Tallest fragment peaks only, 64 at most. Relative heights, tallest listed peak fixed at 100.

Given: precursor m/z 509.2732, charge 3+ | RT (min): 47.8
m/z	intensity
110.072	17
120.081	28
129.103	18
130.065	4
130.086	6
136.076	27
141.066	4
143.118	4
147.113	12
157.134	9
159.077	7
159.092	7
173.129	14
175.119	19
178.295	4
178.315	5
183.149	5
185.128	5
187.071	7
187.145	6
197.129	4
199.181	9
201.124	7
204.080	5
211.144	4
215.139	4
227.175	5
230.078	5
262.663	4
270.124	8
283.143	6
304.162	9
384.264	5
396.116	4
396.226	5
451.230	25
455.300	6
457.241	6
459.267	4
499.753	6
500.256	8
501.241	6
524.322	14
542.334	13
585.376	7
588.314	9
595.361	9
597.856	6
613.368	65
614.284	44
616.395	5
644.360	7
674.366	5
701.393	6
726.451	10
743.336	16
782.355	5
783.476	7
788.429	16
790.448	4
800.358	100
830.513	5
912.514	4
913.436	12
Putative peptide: KAALASALGEYFER
Posterior probability: 0.99
Close rivals: nothing close
Mods: none
Molecular formula: C69H108N18O21
Monoisotopic mass: 1524.7936 Da
Explained intensity: 58%
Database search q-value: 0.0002
Measured neutral mass: 1524.798 Da
Ion assignments:
  175.119 y1
  304.162 y2
  451.230 y3
  743.336 y5
  800.358 y6
  913.436 y7
  384.264 b4
  455.300 b5
  542.334 b6
  613.368 b7
  726.451 b8
  783.476 b9
  912.514 b10
  782.355 y6-H2O
  524.322 b6-H2O
  262.663 b6-H2O++
  595.361 b7-H2O
  585.376 a7
  141.066 int AS-H2O
  157.134 int AL-CO
  159.077 int AS
  185.128 int AL
  187.071 int GE
  120.081 F immonium
  136.076 Y immonium

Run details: Proteolysis: trypsin. Instrument and fragmentation method: Orbitrap Fusion Lumos, HCD.